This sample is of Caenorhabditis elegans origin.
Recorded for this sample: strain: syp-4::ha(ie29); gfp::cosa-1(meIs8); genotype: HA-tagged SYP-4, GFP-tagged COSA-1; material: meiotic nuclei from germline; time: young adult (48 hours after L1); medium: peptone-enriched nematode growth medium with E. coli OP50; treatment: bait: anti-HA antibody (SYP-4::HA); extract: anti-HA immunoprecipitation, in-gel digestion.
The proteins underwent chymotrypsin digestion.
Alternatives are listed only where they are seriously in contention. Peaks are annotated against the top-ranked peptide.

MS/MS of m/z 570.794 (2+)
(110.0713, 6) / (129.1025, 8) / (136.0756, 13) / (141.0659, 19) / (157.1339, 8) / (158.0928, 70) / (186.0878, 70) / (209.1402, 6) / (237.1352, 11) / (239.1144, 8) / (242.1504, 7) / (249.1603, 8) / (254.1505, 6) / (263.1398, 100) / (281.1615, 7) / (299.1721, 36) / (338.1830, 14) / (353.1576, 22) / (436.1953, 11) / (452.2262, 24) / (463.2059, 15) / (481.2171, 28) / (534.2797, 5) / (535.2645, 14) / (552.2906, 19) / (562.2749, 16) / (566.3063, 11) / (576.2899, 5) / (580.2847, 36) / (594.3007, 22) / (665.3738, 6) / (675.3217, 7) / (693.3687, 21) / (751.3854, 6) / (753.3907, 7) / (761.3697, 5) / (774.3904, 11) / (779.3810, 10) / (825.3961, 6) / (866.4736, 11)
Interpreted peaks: {"263.1398": "y2", "158.0928": "a2", "186.0878": "b2", "299.1721": "b3", "481.2171": "internal-QNTH", "452.2262": "internal-NTHV", "353.1576": "internal-NTH", "562.2749": "precursor-NH3++", "338.1830": "internal-THV", "237.1352": "internal-HV", "779.3810": "b7", "239.1144": "internal-TH", "242.1504": "internal-IQ", "281.1615": "b3-H2O", "209.1402": "internal-HV-CO", "110.0713": "immonium H", "751.3854": "a7", "825.3961": "y7-NH3", "761.3697": "b7-H2O"}
Interpretation: NAIQNTHVPF 90%
PTMs: none
Matched intensity: 63%
Cleavages seen: 4 of 9
Protein match: Transmembrane protein (CELE_W05F2.3, Q9TYT8)
Observed mass: 1139.573 Da